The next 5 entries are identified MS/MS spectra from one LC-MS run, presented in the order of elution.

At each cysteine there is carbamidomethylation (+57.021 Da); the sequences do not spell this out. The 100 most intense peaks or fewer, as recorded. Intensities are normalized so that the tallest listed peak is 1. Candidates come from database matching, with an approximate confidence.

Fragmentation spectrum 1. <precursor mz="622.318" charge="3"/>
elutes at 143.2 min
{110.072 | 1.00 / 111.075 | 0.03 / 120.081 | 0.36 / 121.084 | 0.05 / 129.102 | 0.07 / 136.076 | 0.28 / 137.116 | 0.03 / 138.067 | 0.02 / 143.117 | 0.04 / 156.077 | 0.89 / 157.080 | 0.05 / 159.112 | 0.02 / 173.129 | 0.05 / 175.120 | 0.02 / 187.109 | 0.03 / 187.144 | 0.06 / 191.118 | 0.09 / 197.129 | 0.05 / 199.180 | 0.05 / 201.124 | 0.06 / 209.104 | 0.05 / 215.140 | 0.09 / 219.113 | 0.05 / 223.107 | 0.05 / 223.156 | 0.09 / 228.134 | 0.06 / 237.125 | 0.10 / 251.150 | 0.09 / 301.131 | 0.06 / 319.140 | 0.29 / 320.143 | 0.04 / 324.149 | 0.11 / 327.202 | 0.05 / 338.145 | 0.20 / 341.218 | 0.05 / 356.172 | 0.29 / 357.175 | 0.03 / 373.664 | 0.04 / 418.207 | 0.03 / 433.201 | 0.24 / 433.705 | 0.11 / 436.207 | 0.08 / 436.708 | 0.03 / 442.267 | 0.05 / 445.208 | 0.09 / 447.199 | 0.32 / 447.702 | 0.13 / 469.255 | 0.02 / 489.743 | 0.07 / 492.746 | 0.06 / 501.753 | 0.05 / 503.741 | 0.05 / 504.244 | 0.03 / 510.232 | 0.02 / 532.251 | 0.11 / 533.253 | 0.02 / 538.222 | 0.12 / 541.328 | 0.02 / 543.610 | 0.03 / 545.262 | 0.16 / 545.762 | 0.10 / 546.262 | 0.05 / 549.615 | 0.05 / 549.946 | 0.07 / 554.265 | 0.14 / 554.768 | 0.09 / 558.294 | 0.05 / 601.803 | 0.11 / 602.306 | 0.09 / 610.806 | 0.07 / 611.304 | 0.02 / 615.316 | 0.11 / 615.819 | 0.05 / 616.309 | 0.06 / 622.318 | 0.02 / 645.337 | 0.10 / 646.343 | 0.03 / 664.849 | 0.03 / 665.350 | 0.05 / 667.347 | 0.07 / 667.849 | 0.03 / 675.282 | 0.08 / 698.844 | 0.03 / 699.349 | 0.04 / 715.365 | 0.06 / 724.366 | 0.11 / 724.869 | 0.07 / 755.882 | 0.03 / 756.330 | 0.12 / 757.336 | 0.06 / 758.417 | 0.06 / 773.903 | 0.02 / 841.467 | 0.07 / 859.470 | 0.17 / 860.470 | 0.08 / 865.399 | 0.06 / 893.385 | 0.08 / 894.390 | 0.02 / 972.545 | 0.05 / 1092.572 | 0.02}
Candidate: FAHIDGDHLTLLNVYH (prob. 99%)
Neutral mass: 1863.932 Da
Order not shown by the fragments: F1-A2, D5-D7
Peak annotations: y1 = 156.08 | y2 = 319.14 | y3 = 418.21 | y4 = 532.25 | y5 = 645.34 | y6 = 758.42 | y7 = 859.47 | y8 = 972.55 | y12^2 = 698.84 | y14^3 = 549.62 | b2 = 219.11 | b3 = 356.17 | b4 = 469.26 | b7 = 756.33 | b8 = 893.39 | b8^2 = 447.20 | b9^2 = 503.74 | b10^2 = 554.27 | b11^2 = 610.81 | b12^2 = 667.35 | b13^2 = 724.37 | b14^2 = 773.90 | y1-H2O = 138.07 | y2-H2O = 301.13 | y7-H2O = 841.47 | y9-NH3 = 1092.57 | b10-H2O^2 = 545.26 | b11-H2O^2 = 601.80 | b13-H2O^2 = 715.37 | a2 = 191.12 | a8 = 865.40 | parent-H2O^3 = 616.31 | parent^3 = 622.32 | internal LT-CO = 187.14 | internal LT-H2O = 197.13 | internal AH = 209.10 | internal LT = 215.14 | internal HI-CO = 223.16 | internal LN = 228.13 | internal HI = 251.15 | internal LNV = 327.20 | internal LLN = 341.22 | internal TLLN = 442.27 | Imm-H = 110.07 | Imm-F = 120.08 | Imm-Y = 136.08 | Imm-H M+1 = 111.08 | Imm-F M+1 = 121.08 | y1 M+1 = 157.08 | y2 M+1 = 320.14 | b3 M+1 = 357.18 | b8^2 M+1 = 447.70 | b9^2 M+1 = 504.24 | y4 M+1 = 533.25 | b10-H2O^2 M+1 = 545.76 | b10-H2O^2 M+2 = 546.26 | y14^3 M+1 = 549.95 | b10^2 M+1 = 554.77 | b11-H2O^2 M+1 = 602.31 | b11^2 M+1 = 611.30 | y5 M+1 = 646.34 | b12^2 M+1 = 667.85 | y12^2 M+1 = 699.35 | b13^2 M+1 = 724.87 | b7 M+1 = 757.34 | y7 M+1 = 860.47 | b8 M+1 = 894.39

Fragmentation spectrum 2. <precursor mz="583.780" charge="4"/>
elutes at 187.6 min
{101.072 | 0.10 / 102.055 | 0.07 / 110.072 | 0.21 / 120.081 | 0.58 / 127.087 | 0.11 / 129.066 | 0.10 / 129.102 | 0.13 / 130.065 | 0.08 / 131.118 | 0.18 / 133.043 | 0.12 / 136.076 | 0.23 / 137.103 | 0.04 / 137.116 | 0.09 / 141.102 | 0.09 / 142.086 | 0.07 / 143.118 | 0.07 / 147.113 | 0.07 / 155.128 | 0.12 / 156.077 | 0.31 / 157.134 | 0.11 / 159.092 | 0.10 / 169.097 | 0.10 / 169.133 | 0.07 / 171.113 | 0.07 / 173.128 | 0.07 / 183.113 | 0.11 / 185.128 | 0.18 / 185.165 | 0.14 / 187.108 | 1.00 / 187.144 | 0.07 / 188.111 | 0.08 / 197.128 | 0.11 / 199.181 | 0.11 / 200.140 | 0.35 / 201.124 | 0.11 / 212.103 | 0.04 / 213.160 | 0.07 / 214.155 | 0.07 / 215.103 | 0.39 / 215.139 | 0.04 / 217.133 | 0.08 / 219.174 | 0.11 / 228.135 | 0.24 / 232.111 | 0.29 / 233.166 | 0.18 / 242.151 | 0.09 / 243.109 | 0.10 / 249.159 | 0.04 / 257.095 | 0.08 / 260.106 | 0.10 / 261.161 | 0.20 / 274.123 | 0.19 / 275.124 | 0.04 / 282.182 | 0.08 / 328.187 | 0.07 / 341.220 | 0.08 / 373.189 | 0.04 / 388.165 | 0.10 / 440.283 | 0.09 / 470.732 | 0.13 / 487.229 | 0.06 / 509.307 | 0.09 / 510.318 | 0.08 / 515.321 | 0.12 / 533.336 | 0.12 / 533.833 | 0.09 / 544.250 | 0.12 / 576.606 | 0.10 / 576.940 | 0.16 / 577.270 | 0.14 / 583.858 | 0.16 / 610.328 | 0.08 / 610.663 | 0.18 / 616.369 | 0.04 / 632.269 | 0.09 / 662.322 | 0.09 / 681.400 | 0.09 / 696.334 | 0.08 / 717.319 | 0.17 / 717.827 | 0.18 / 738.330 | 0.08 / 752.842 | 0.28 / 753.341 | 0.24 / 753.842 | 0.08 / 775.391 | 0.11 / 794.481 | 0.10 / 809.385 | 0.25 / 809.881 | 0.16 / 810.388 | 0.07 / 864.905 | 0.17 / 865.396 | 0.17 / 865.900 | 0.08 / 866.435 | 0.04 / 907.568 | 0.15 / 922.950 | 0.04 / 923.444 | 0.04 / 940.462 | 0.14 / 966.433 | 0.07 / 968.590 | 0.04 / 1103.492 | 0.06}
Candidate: DVLCVQIAGLCHDLGHGPFSH (prob. 99%)
Neutral mass: 2331.091 Da
Order not shown by the fragments: D1-V2, V5-Q6, G9-L10, D13-L14, G15-H16, P18-F19
Peak annotations: y1 = 156.08 | y2 = 243.11 | y4 = 487.23 | y5 = 544.25 | y7 = 738.33 | y9 = 966.43 | y10 = 1103.49 | y11^2 = 632.27 | y13^2 = 717.32 | y14^2 = 752.84 | y15^2 = 809.39 | y17^2 = 922.95 | b2 = 215.10 | b3 = 328.19 | y16-NH3^2 = 864.91 | a2 = 187.11 | internal IAG = 242.15 | internal VQI = 341.22 | internal VLC = 373.19 | internal CVQ = 388.17 | Imm-Q = 101.07 | Imm-H = 110.07 | Imm-F = 120.08 | Imm-C(cam) = 133.04 | a2 M+1 = 188.11 | y13^2 M+1 = 717.83 | y14^2 M+1 = 753.34 | y14^2 M+2 = 753.84 | y15^2 M+1 = 809.88 | y15^2 M+2 = 810.39 | y17^2 M+1 = 923.44

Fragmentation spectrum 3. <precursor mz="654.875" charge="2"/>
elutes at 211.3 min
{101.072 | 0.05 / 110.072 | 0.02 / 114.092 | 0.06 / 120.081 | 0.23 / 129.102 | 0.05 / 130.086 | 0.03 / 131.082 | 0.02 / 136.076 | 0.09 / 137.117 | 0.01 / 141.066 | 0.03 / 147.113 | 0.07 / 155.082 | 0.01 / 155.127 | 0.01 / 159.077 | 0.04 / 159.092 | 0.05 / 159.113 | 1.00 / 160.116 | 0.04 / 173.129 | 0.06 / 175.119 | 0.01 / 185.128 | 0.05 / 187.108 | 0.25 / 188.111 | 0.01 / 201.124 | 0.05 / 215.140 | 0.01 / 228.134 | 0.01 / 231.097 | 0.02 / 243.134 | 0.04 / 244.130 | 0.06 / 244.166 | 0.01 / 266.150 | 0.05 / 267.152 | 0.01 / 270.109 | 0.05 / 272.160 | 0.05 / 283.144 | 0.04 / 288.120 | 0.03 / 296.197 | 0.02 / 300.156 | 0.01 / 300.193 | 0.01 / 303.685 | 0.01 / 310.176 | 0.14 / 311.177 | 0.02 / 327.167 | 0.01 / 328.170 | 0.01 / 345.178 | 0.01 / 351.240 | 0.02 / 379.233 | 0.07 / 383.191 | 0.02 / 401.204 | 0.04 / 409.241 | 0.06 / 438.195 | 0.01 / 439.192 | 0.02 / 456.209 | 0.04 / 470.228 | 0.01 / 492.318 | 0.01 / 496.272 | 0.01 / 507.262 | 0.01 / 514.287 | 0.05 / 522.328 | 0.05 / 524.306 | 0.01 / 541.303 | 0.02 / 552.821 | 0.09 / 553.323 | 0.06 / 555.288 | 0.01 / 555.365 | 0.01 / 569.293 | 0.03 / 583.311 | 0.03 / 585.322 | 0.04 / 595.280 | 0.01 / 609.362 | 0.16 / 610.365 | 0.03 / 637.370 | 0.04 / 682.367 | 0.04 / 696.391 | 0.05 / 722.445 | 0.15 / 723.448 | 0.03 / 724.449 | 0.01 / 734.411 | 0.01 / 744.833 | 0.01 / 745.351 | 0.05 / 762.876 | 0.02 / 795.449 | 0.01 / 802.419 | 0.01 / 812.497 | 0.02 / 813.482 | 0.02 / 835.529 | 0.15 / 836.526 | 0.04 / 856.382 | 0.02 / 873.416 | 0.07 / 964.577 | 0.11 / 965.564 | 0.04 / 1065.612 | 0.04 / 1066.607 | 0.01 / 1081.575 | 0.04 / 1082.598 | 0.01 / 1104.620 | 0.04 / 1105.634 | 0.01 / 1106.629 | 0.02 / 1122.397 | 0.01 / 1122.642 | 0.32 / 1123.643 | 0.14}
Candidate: SVGTELLSLVYK (prob. 99%)
Neutral mass: 1307.735 Da
Order not shown by the fragments: S1-V2
Peak annotations: y1 = 147.11 | y2 = 310.18 | y3 = 409.24 | y4 = 522.33 | y5 = 609.36 | y6 = 722.45 | y7 = 835.53 | y8 = 964.58 | y9 = 1065.61 | y10 = 1122.64 | b2 = 187.11 | b3 = 244.13 | b4 = 345.18 | y1-H2O = 129.10 | y1-NH3 = 130.09 | y9-H2O^2 = 524.31 | y10-H2O^2 = 552.82 | b4-H2O = 327.17 | b5-H2O = 456.21 | b6-H2O = 569.29 | a2 = 159.11 | internal GT-CO = 131.08 | internal GT-H2O = 141.07 | internal GT = 159.08 | internal LS-CO = 173.13 | internal LS = 201.12 | internal EL-CO = 215.14 | internal TE = 231.10 | internal EL = 243.13 | internal GTE-H2O = 270.11 | internal GTE = 288.12 | internal SLV = 300.19 | internal GTEL = 401.20 | Imm-Y = 136.08 | a2 M+1 = 160.12 | b2 M+1 = 188.11 | y2 M+1 = 311.18 | y10-H2O^2 M+1 = 553.32 | y5 M+1 = 610.37 | y6 M+1 = 723.45 | y6 M+2 = 724.45 | y7 M+1 = 836.53 | y9 M+1 = 1066.61 | y10 M+1 = 1123.64

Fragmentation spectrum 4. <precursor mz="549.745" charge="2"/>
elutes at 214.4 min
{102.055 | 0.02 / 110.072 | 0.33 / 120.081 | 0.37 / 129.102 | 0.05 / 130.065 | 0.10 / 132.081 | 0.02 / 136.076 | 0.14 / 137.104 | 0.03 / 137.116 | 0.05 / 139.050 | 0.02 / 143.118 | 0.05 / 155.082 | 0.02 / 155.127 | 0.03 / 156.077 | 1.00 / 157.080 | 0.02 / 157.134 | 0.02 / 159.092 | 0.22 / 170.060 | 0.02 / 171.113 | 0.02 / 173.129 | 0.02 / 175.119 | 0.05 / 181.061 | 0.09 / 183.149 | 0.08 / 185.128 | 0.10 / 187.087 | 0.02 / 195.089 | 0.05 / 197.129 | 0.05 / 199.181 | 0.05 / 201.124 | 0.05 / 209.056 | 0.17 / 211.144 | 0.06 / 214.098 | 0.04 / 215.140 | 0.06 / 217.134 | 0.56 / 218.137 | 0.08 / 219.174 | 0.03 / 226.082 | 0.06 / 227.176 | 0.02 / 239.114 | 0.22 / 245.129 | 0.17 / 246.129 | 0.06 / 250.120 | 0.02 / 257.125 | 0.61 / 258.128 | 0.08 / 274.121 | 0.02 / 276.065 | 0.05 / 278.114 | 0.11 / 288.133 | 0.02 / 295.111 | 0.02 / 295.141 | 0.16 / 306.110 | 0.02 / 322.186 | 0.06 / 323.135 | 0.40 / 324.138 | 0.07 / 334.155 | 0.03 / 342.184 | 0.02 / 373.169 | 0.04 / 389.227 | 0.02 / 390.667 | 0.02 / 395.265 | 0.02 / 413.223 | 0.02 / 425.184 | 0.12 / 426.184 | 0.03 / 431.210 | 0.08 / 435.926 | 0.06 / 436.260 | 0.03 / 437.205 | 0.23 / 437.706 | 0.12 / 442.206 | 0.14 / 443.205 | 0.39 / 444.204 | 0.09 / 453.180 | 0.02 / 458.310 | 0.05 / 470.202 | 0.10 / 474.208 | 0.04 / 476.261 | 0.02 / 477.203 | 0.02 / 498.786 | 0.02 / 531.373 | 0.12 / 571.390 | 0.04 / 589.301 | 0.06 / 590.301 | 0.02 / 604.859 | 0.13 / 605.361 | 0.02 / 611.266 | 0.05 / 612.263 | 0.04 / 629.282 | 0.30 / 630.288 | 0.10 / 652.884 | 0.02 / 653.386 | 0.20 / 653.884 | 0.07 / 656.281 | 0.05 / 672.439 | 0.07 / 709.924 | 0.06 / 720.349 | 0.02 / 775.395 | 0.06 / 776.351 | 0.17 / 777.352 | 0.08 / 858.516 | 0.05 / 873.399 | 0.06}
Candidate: [Gln->pyro-Glu]-QNPFWWTH (prob. 99%)
Neutral mass: 1097.475 Da
Order not shown by the fragments: Q1-N2
Peak annotations: y1 = 156.08 | y2 = 257.13 | y3 = 443.21 | y4 = 629.28 | y5 = 776.35 | y6 = 873.40 | y6^2 = 437.21 | b2 = 226.08 | b3 = 323.14 | b4 = 470.20 | b5 = 656.28 | y2-H2O = 239.11 | y4-H2O = 611.27 | b2-NH3 = 209.06 | b3-NH3 = 306.11 | b4-NH3 = 453.18 | a3 = 295.14 | a4 = 442.21 | internal PF-CO = 217.13 | internal PF = 245.13 | internal WT = 288.13 | internal FW = 334.16 | internal PFW = 431.21 | Imm-H = 110.07 | Imm-F = 120.08 | Imm-W = 159.09 | y1 M+1 = 157.08 | internal PF-CO M+1 = 218.14 | y2 M+1 = 258.13 | b3 M+1 = 324.14 | y6^2 M+1 = 437.71 | y3 M+1 = 444.20 | y4 M+1 = 630.29 | y5 M+1 = 777.35

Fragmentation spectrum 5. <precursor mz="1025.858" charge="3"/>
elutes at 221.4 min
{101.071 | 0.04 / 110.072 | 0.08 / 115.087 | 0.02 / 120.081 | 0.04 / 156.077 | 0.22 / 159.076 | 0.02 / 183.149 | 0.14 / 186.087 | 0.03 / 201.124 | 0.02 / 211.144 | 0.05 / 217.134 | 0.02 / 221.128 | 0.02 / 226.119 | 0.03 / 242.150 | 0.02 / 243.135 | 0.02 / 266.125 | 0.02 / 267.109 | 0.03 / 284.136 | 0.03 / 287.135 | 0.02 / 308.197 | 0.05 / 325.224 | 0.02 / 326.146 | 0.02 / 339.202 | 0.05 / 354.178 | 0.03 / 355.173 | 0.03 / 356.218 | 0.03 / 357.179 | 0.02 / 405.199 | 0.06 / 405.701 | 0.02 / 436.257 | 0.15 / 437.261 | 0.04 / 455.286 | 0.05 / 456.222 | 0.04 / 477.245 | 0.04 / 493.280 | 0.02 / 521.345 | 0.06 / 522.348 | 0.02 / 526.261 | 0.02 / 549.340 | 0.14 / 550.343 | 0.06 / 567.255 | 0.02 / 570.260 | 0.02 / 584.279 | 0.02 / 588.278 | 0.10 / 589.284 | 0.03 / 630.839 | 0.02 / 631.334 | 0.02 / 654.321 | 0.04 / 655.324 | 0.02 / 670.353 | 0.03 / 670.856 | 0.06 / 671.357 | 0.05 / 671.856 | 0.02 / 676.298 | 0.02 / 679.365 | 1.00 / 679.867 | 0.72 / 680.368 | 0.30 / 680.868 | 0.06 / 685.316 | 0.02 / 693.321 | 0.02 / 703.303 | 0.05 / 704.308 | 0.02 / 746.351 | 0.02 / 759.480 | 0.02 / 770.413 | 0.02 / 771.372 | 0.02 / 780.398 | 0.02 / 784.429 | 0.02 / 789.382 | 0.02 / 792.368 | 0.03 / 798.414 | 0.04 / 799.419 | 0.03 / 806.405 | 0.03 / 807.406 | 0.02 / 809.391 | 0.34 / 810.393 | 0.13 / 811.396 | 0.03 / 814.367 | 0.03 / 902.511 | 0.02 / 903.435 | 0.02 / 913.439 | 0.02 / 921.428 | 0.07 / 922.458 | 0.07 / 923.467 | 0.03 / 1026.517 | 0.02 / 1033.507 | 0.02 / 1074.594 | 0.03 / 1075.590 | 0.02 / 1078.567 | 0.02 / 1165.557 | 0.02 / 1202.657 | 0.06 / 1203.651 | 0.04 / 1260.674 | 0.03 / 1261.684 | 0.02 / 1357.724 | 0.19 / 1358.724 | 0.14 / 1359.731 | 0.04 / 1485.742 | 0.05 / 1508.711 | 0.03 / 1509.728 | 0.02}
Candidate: LSSSFGNLDPFGTGQPLPPLQIPQQTAQH (prob. 99%)
Neutral mass: 3074.552 Da
Order not shown by the fragments: L1-S2, S3-N7, P10-F11, G12-Q15, P16-L17, P19-I22, P23-Q24
Peak annotations: y1 = 156.08 | y2 = 284.14 | y3 = 355.17 | y4 = 456.22 | y5 = 584.28 | y7 = 809.39 | y7^2 = 405.20 | y11 = 1260.67 | y11^2 = 630.84 | y12 = 1357.72 | y12^2 = 679.37 | y14^2 = 784.43 | b2 = 201.12 | b7 = 693.32 | b8 = 806.41 | b9 = 921.43 | b11 = 1165.56 | b15 = 1508.71 | y2-H2O = 266.13 | y2-NH3 = 267.11 | y5-NH3 = 567.26 | y7-NH3 = 792.37 | y9-NH3 = 1033.51 | y12-NH3^2 = 670.86 | b4-H2O = 357.18 | b7-NH3 = 676.30 | b8-NH3 = 789.38 | internal GT = 159.08 | internal PL-CO = 183.15 | internal GQ = 186.09 | internal PL = 211.14 | internal QP = 226.12 | internal LQ = 242.15 | internal TGQ = 287.14 | internal PLP = 308.20 | internal QPL = 339.20 | internal PQQ = 354.18 | internal QPLP = 436.26 | internal PQQTA = 526.26 | internal PPLQI = 549.34 | internal PFGTGQ = 588.28 | internal PQQTAQ = 654.32 | Imm-Q = 101.07 | Imm-H = 110.07 | Imm-F = 120.08 | y7^2 M+1 = 405.70 | internal QPLP M+1 = 437.26 | internal PPLQI M+1 = 550.34 | internal PFGTGQ M+1 = 589.28 | internal PQQTAQ M+1 = 655.32 | y12-NH3^2 M+1 = 671.36 | y12-NH3^2 M+2 = 671.86 | y12^2 M+1 = 679.87 | y12^2 M+2 = 680.37 | y12^2 M+3 = 680.87 | b8 M+1 = 807.41 | y7 M+1 = 810.39 | y7 M+2 = 811.40 | y11 M+1 = 1261.68 | y12 M+1 = 1358.72 | y12 M+2 = 1359.73 | b15 M+1 = 1509.73

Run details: The sample material stems from Homo sapiens. Sample details: material: formalin-fixed paraffin-embedded tumor tissue; clinical group: diffuse large B-cell lymphoma; mixed: patient tumor and super-SILAC cell line standard; extract: tryptic peptides, strong anion exchange fractionation. Precursors were fragmented using HCD.